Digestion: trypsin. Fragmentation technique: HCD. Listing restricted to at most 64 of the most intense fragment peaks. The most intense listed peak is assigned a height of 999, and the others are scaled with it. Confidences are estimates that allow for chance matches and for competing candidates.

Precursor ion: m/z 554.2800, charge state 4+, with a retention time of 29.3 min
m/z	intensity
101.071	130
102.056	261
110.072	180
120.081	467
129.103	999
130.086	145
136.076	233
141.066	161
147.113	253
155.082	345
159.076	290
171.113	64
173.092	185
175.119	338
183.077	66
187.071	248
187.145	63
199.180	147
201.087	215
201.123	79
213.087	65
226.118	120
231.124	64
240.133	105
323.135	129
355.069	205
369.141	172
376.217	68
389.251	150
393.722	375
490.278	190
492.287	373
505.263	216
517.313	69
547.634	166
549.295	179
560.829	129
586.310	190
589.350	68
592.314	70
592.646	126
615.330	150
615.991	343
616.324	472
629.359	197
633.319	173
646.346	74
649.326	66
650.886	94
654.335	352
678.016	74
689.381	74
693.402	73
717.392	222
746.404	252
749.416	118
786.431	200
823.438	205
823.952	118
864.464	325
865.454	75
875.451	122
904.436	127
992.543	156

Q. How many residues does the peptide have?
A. A total of 19 residues.

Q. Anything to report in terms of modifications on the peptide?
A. Affirmative: cyclisation to pyroglutamate on the N-terminus.

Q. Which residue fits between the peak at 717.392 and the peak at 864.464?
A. Here the gap is 147.072, a match for phenylalanine (F) with its residue mass of 147.068.

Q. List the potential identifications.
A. (-17.03)-QAADAEMEKHKKFAEQTLR
Reliability: very strong

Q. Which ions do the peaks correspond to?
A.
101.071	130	Q immonium
102.056	261	E immonium
110.072	180	H immonium
120.081	467	F immonium
129.103	999	unknown
130.086	145	unknown
136.076	233	unknown
141.066	161	unknown
147.113	253	unknown
155.082	345	a2
159.076	290	unknown
171.113	64	unknown
173.092	185	unknown
175.119	338	y1
183.077	66	b2
187.071	248	unknown
187.145	63	unknown
199.180	147	unknown
201.087	215	unknown
201.123	79	unknown
213.087	65	unknown
226.118	120	a3
231.124	64	unknown
240.133	105	unknown
323.135	129	unknown
355.069	205	unknown
369.141	172	b4
376.217	68	unknown
389.251	150	y3
393.722	375	unknown
490.278	190	unknown
492.287	373	unknown
505.263	216	unknown
517.313	69	y4
547.634	166	unknown
549.295	179	y13^3+
560.829	129	y9^2+
586.310	190	unknown
589.350	68	unknown
592.314	70	y14^3+
592.646	126	y14^3+ iso1
615.330	150	unknown
615.991	343	y15^3+
616.324	472	y15^3+ iso1
629.359	197	y10^2+
633.319	173	unknown
646.346	74	y5
649.326	66	unknown
650.886	94	unknown
654.335	352	y16^3+
678.016	74	y17^3+
689.381	74	unknown
693.402	73	y11^2+
717.392	222	y6
746.404	252	unknown
749.416	118	y12-NH3^2+
786.431	200	unknown
823.438	205	y13^2+
823.952	118	unknown
864.464	325	y7
865.454	75	unknown
875.451	122	unknown
904.436	127	b16-H2O^2+
992.543	156	y8

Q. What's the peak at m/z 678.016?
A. That peak, m/z 678.016, is y17^3+: the last 17 residues (ADAEMEKHKKFAEQTLR), charge 3+.